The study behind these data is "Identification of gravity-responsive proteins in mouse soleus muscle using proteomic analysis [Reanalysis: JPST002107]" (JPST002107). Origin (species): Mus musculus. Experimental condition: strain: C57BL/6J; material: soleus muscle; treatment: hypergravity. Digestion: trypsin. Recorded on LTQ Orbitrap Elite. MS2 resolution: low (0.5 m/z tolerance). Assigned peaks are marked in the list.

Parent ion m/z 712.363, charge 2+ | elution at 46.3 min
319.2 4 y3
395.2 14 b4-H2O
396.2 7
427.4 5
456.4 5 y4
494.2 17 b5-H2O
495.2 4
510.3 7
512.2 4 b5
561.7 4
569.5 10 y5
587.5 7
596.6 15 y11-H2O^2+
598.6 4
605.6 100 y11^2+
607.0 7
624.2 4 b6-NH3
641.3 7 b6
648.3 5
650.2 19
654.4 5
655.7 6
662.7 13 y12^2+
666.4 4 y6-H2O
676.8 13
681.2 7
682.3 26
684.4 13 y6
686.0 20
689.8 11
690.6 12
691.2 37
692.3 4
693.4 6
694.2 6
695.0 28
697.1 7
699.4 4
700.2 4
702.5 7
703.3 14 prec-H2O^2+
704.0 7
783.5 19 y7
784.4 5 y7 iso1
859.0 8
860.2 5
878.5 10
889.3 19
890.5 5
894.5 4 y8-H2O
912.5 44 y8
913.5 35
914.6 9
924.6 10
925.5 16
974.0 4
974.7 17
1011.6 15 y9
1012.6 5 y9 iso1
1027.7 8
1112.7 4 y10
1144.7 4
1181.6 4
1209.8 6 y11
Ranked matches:
* [Carbamyl]-GNPTVEVDLHTAK | likely